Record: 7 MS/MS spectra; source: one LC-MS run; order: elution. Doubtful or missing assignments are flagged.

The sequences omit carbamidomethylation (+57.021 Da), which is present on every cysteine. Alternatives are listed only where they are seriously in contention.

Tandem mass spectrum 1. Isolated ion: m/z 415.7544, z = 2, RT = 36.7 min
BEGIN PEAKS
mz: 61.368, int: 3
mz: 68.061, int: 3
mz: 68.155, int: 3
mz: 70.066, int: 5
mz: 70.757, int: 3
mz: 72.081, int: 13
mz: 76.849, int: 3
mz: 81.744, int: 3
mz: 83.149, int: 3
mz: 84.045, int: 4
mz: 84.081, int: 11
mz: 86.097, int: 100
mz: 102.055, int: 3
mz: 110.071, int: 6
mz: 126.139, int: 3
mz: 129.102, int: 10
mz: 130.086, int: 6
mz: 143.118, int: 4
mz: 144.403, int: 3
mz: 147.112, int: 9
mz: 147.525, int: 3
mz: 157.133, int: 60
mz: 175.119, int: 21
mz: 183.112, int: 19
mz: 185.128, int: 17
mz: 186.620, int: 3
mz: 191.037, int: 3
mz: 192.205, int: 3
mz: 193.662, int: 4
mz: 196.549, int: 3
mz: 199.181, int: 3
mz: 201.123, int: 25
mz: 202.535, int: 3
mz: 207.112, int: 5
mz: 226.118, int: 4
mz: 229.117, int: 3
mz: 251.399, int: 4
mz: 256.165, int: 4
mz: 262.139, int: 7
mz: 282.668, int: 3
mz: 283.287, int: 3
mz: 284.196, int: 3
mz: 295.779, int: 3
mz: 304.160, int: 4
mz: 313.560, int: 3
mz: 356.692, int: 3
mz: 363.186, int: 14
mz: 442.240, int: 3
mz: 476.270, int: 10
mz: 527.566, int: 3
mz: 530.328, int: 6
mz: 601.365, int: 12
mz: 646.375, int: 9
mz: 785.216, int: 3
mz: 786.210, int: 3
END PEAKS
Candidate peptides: {"ALAVITDK": "98%"}
Mods: none
Calculated monoisotopic mass: 829.4909 Da
Cleavages seen: 6 of 7
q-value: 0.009
Peak identities:
BEGIN PEAKS
mz: 61.368, int: 3 (?)
mz: 68.061, int: 3 (?)
mz: 68.155, int: 3 (?)
mz: 70.066, int: 5 (?)
mz: 70.757, int: 3 (?)
mz: 72.081, int: 13 (imm(V))
mz: 76.849, int: 3 (?)
mz: 81.744, int: 3 (?)
mz: 83.149, int: 3 (?)
mz: 84.045, int: 4 (?)
mz: 84.081, int: 11 (imm(K-17))
mz: 86.097, int: 100 (imm(L/I))
mz: 102.055, int: 3 (?)
mz: 110.071, int: 6 (?)
mz: 126.139, int: 3 (?)
mz: 129.102, int: 10 (y1-18)
mz: 130.086, int: 6 (y1-17)
mz: 143.118, int: 4 (?)
mz: 144.403, int: 3 (?)
mz: 147.112, int: 9 (y1)
mz: 147.525, int: 3 (?)
mz: 157.133, int: 60 (a2)
mz: 175.119, int: 21 (?)
mz: 183.112, int: 19 (?)
mz: 185.128, int: 17 (b2)
mz: 186.620, int: 3 (?)
mz: 191.037, int: 3 (?)
mz: 192.205, int: 3 (?)
mz: 193.662, int: 4 (?)
mz: 196.549, int: 3 (?)
mz: 199.181, int: 3 (?)
mz: 201.123, int: 25 (?)
mz: 202.535, int: 3 (?)
mz: 207.112, int: 5 (?)
mz: 226.118, int: 4 (?)
mz: 229.117, int: 3 (?)
mz: 251.399, int: 4 (?)
mz: 256.165, int: 4 (b3)
mz: 262.139, int: 7 (y2)
mz: 282.668, int: 3 (?)
mz: 283.287, int: 3 (?)
mz: 284.196, int: 3 (int. LAV)
mz: 295.779, int: 3 (?)
mz: 304.160, int: 4 (?)
mz: 313.560, int: 3 (?)
mz: 356.692, int: 3 (?)
mz: 363.186, int: 14 (y3)
mz: 442.240, int: 3 (?)
mz: 476.270, int: 10 (y4)
mz: 527.566, int: 3 (?)
mz: 530.328, int: 6 (?)
mz: 601.365, int: 12 (?)
mz: 646.375, int: 9 (y6)
mz: 785.216, int: 3 (?)
mz: 786.210, int: 3 (?)
END PEAKS

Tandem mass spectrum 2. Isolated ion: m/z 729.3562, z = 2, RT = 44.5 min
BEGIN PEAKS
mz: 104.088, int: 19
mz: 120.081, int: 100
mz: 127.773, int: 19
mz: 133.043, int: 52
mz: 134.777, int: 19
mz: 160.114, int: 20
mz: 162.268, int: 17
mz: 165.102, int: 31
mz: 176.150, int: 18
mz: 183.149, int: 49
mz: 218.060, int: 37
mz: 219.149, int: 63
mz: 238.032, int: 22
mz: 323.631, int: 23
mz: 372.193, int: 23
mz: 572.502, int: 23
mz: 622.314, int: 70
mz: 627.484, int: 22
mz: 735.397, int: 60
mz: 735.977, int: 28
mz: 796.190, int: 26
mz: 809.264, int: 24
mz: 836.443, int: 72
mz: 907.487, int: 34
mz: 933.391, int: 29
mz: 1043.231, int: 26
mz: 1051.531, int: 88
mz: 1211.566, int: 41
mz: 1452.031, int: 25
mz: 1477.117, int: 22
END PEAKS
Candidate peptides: {"VFCGSATLGTTSTR": "90%"}
Mods: only the fixed ones
Calculated monoisotopic mass: 1456.6980 Da
Cleavages seen: 6 of 13
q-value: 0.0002
Peak identities:
BEGIN PEAKS
mz: 104.088, int: 19 (?)
mz: 120.081, int: 100 (imm(F))
mz: 127.773, int: 19 (?)
mz: 133.043, int: 52 (imm(C(cam)))
mz: 134.777, int: 19 (?)
mz: 160.114, int: 20 (?)
mz: 162.268, int: 17 (?)
mz: 165.102, int: 31 (?)
mz: 176.150, int: 18 (?)
mz: 183.149, int: 49 (?)
mz: 218.060, int: 37 (int. CG)
mz: 219.149, int: 63 (a2)
mz: 238.032, int: 22 (?)
mz: 323.631, int: 23 (?)
mz: 372.193, int: 23 (?)
mz: 572.502, int: 23 (?)
mz: 622.314, int: 70 (y6)
mz: 627.484, int: 22 (?)
mz: 735.397, int: 60 (y7)
mz: 735.977, int: 28 (?)
mz: 796.190, int: 26 (?)
mz: 809.264, int: 24 (?)
mz: 836.443, int: 72 (y8)
mz: 907.487, int: 34 (y9)
mz: 933.391, int: 29 (?)
mz: 1043.231, int: 26 (?)
mz: 1051.531, int: 88 (y11)
mz: 1211.566, int: 41 (y12)
mz: 1452.031, int: 25 (?)
mz: 1477.117, int: 22 (?)
END PEAKS

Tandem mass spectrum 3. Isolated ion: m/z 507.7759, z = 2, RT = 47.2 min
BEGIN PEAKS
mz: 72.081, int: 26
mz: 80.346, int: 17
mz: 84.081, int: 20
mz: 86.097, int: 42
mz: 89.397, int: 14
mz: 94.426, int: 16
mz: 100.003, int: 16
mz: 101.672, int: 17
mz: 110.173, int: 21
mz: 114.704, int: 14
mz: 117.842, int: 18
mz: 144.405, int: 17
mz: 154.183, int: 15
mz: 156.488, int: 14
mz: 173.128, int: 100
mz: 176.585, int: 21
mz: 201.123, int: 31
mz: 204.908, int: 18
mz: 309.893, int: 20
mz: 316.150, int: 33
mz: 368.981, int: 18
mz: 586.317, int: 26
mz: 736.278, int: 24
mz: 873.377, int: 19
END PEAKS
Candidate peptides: {"TVDLPGEVGK": "90%"}
Mods: none
Calculated monoisotopic mass: 1013.5393 Da
Cleavages seen: 3 of 9
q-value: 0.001
Peak identities:
BEGIN PEAKS
mz: 72.081, int: 26 (imm(V))
mz: 80.346, int: 17 (?)
mz: 84.081, int: 20 (imm(K-17))
mz: 86.097, int: 42 (imm(L/I))
mz: 89.397, int: 14 (?)
mz: 94.426, int: 16 (?)
mz: 100.003, int: 16 (?)
mz: 101.672, int: 17 (?)
mz: 110.173, int: 21 (?)
mz: 114.704, int: 14 (?)
mz: 117.842, int: 18 (?)
mz: 144.405, int: 17 (?)
mz: 154.183, int: 15 (?)
mz: 156.488, int: 14 (?)
mz: 173.128, int: 100 (a2)
mz: 176.585, int: 21 (?)
mz: 201.123, int: 31 (b2)
mz: 204.908, int: 18 (?)
mz: 309.893, int: 20 (?)
mz: 316.150, int: 33 (b3)
mz: 368.981, int: 18 (?)
mz: 586.317, int: 26 (y6)
mz: 736.278, int: 24 (?)
mz: 873.377, int: 19 (?)
END PEAKS

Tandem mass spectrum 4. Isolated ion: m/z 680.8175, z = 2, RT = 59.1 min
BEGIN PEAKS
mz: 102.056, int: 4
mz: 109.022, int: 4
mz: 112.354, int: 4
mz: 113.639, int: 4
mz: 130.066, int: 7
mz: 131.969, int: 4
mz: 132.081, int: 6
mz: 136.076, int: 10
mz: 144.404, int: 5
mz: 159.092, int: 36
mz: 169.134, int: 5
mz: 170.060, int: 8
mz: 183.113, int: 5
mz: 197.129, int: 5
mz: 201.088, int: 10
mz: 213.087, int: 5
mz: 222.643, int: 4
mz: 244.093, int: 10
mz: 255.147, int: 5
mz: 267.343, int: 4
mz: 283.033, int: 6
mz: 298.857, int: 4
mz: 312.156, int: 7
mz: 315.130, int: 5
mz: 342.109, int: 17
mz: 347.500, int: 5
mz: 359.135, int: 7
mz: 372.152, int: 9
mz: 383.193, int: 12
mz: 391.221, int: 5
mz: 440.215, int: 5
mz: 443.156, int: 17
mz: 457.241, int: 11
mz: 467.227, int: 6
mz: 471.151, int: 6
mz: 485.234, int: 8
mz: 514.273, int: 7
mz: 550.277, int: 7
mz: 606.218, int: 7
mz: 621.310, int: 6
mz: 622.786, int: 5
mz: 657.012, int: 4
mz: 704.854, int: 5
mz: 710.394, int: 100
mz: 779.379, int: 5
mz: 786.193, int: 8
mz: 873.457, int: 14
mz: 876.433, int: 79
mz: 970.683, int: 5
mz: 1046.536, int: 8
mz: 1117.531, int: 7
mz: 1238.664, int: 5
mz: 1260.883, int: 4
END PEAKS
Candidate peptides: {"WGDEYPVANGPR": "90%"}
Mods: none
Calculated monoisotopic mass: 1359.6208 Da
Cleavages seen: 5 of 11
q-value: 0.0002
Peak identities:
BEGIN PEAKS
mz: 102.056, int: 4 (imm(E))
mz: 109.022, int: 4 (?)
mz: 112.354, int: 4 (?)
mz: 113.639, int: 4 (?)
mz: 130.066, int: 7 (?)
mz: 131.969, int: 4 (?)
mz: 132.081, int: 6 (?)
mz: 136.076, int: 10 (imm(Y))
mz: 144.404, int: 5 (?)
mz: 159.092, int: 36 (imm(W))
mz: 169.134, int: 5 (?)
mz: 170.060, int: 8 (?)
mz: 183.113, int: 5 (?)
mz: 197.129, int: 5 (?)
mz: 201.088, int: 10 (?)
mz: 213.087, int: 5 (?)
mz: 222.643, int: 4 (?)
mz: 244.093, int: 10 (?)
mz: 255.147, int: 5 (y2-17)
mz: 267.343, int: 4 (?)
mz: 283.033, int: 6 (?)
mz: 298.857, int: 4 (?)
mz: 312.156, int: 7 (?)
mz: 315.130, int: 5 (?)
mz: 342.109, int: 17 (?)
mz: 347.500, int: 5 (?)
mz: 359.135, int: 7 (b3)
mz: 372.152, int: 9 (?)
mz: 383.193, int: 12 (?)
mz: 391.221, int: 5 (?)
mz: 440.215, int: 5 (?)
mz: 443.156, int: 17 (?)
mz: 457.241, int: 11 (?)
mz: 467.227, int: 6 (?)
mz: 471.151, int: 6 (?)
mz: 485.234, int: 8 (?)
mz: 514.273, int: 7 (y5)
mz: 550.277, int: 7 (?)
mz: 606.218, int: 7 (?)
mz: 621.310, int: 6 (?)
mz: 622.786, int: 5 (?)
mz: 657.012, int: 4 (?)
mz: 704.854, int: 5 (?)
mz: 710.394, int: 100 (y7)
mz: 779.379, int: 5 (?)
mz: 786.193, int: 8 (?)
mz: 873.457, int: 14 (y8)
mz: 876.433, int: 79 (?)
mz: 970.683, int: 5 (?)
mz: 1046.536, int: 8 (?)
mz: 1117.531, int: 7 (y10)
mz: 1238.664, int: 5 (?)
mz: 1260.883, int: 4 (?)
END PEAKS

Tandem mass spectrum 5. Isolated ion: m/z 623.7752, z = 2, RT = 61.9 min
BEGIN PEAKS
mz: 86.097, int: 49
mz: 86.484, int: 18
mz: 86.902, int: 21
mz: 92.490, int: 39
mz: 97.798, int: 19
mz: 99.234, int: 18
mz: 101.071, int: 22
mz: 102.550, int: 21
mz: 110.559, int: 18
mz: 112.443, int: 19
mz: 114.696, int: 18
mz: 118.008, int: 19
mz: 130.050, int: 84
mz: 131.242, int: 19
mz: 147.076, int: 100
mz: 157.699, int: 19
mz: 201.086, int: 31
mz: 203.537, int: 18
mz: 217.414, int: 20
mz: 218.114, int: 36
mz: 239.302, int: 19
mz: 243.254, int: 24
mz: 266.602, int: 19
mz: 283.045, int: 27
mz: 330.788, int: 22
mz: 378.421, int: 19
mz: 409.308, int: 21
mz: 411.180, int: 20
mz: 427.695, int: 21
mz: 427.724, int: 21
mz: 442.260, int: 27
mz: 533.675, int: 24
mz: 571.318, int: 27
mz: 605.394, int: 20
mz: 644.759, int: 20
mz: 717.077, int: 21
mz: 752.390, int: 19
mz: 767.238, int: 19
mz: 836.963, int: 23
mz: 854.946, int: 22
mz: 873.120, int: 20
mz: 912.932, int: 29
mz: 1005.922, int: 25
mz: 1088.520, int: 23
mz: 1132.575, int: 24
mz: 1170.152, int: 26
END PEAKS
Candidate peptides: {"EALQDVEDEAQ": "90%"}
Mods: none
Calculated monoisotopic mass: 1245.5361 Da
Cleavages seen: 3 of 10
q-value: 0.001
Peak identities:
BEGIN PEAKS
mz: 86.097, int: 49 (imm(L/I))
mz: 86.484, int: 18 (?)
mz: 86.902, int: 21 (?)
mz: 92.490, int: 39 (?)
mz: 97.798, int: 19 (?)
mz: 99.234, int: 18 (?)
mz: 101.071, int: 22 (imm(Q))
mz: 102.550, int: 21 (?)
mz: 110.559, int: 18 (?)
mz: 112.443, int: 19 (?)
mz: 114.696, int: 18 (?)
mz: 118.008, int: 19 (?)
mz: 130.050, int: 84 (y1-17)
mz: 131.242, int: 19 (?)
mz: 147.076, int: 100 (y1)
mz: 157.699, int: 19 (?)
mz: 201.086, int: 31 (b2)
mz: 203.537, int: 18 (?)
mz: 217.414, int: 20 (?)
mz: 218.114, int: 36 (y2)
mz: 239.302, int: 19 (?)
mz: 243.254, int: 24 (?)
mz: 266.602, int: 19 (?)
mz: 283.045, int: 27 (?)
mz: 330.788, int: 22 (?)
mz: 378.421, int: 19 (?)
mz: 409.308, int: 21 (?)
mz: 411.180, int: 20 (?)
mz: 427.695, int: 21 (?)
mz: 427.724, int: 21 (?)
mz: 442.260, int: 27 (?)
mz: 533.675, int: 24 (?)
mz: 571.318, int: 27 (?)
mz: 605.394, int: 20 (?)
mz: 644.759, int: 20 (?)
mz: 717.077, int: 21 (?)
mz: 752.390, int: 19 (?)
mz: 767.238, int: 19 (?)
mz: 836.963, int: 23 (?)
mz: 854.946, int: 22 (?)
mz: 873.120, int: 20 (?)
mz: 912.932, int: 29 (?)
mz: 1005.922, int: 25 (?)
mz: 1088.520, int: 23 (?)
mz: 1132.575, int: 24 (?)
mz: 1170.152, int: 26 (?)
END PEAKS

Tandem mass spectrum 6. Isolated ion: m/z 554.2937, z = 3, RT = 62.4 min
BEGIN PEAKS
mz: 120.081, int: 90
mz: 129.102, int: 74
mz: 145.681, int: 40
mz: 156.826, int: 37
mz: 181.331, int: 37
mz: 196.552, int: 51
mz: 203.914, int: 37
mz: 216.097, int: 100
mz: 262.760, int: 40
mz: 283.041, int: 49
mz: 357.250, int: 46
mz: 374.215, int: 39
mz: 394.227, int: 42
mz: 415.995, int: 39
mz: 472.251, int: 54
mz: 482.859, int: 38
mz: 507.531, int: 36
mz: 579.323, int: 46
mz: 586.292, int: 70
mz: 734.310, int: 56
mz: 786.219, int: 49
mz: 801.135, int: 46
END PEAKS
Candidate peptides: {"RVTDNFSNLQEPLK": "60%"}
Peak identities:
BEGIN PEAKS
mz: 120.081, int: 90 (b2-17^2)
mz: 129.102, int: 74 (y1-18)
mz: 145.681, int: 40 (?)
mz: 156.826, int: 37 (?)
mz: 181.331, int: 37 (?)
mz: 196.552, int: 51 (?)
mz: 203.914, int: 37 (?)
mz: 216.097, int: 100 (?)
mz: 262.760, int: 40 (?)
mz: 283.041, int: 49 (?)
mz: 357.250, int: 46 (y3)
mz: 374.215, int: 39 (?)
mz: 394.227, int: 42 (?)
mz: 415.995, int: 39 (?)
mz: 472.251, int: 54 (b4)
mz: 482.859, int: 38 (?)
mz: 507.531, int: 36 (?)
mz: 579.323, int: 46 (?)
mz: 586.292, int: 70 (b5)
mz: 734.310, int: 56 (?)
mz: 786.219, int: 49 (?)
mz: 801.135, int: 46 (?)
END PEAKS

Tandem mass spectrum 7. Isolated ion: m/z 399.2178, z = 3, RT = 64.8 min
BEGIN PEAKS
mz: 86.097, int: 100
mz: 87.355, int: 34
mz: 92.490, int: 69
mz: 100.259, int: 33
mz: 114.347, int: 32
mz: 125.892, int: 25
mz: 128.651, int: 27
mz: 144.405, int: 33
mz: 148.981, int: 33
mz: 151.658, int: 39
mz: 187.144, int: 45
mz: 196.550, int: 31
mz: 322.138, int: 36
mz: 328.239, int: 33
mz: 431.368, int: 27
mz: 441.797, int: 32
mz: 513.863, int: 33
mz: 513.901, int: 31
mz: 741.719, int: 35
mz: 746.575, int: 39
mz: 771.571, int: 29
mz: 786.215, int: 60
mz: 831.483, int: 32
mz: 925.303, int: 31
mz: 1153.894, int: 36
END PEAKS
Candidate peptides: {"SFSICLDLLK": "60%"}
Peak identities:
BEGIN PEAKS
mz: 86.097, int: 100 (imm(L/I))
mz: 87.355, int: 34 (?)
mz: 92.490, int: 69 (?)
mz: 100.259, int: 33 (?)
mz: 114.347, int: 32 (?)
mz: 125.892, int: 25 (?)
mz: 128.651, int: 27 (?)
mz: 144.405, int: 33 (?)
mz: 148.981, int: 33 (?)
mz: 151.658, int: 39 (?)
mz: 187.144, int: 45 (y3^2)
mz: 196.550, int: 31 (?)
mz: 322.138, int: 36 (b3)
mz: 328.239, int: 33 (?)
mz: 431.368, int: 27 (?)
mz: 441.797, int: 32 (?)
mz: 513.863, int: 33 (?)
mz: 513.901, int: 31 (?)
mz: 741.719, int: 35 (?)
mz: 746.575, int: 39 (?)
mz: 771.571, int: 29 (?)
mz: 786.215, int: 60 (?)
mz: 831.483, int: 32 (?)
mz: 925.303, int: 31 (?)
mz: 1153.894, int: 36 (?)
END PEAKS

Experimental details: The sample was prepared from Sparus aurata. Liver proteins extracted in urea/thiourea/CHAPS, cleaned up, SP3 digestion with Trypsin/LysC; 500 ng peptides on nanoLC (50 cm C18 EASY-Spray) coupled to Q Exactive, positive-mode DDA top-10 HCD, label-free. Protein digestion was performed with trypsin. Tandem mass spectra were obtained on Q Exactive.